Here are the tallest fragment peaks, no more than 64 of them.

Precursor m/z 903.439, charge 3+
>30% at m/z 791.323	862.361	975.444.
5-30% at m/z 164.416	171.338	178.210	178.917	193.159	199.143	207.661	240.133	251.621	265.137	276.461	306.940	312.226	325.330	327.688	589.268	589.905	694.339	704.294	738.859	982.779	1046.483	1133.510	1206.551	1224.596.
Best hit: VVLVDTTTNDPSYAVSAIASDNEGGGR
Est. probability: 90%
Lower-ranked matches: none
Mods: none
Elemental formula: C113H182N32O45
Calculated mass: 2707.2937 Da
Share of listed intensity explained: 62%
Backbone bonds with an ion: 9 of 26
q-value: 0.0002
Precursor neutral mass: 2707.295 Da
Residues whose order the peaks leave open: V4-V15, N22-R27
Fragment assignments:
862.361 → y9+
791.323 → y8+
975.444 → y10+
1046.483 → y11+
199.143 → b2+
312.226 → b3+
1133.510 → y12+
589.268 → y6+
704.294 → y7+
1224.596 → b12-H2O+

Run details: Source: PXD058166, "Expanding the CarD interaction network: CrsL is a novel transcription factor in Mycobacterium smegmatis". The sample material stems from Mycolicibacterium smegmatis. Sample conditions: material: cells; genotype: wild type (untagged); time: stationary phase (24 h); medium: Middlebrook 7H9 with 0.2% glycerol and 0.05% Tween 80; extract: anti-FLAG immunoprecipitation eluate. Peptides were produced with trypsin as the protease. Tandem mass spectra were obtained on Orbitrap Fusion Lumos by means of HCD fragmentation.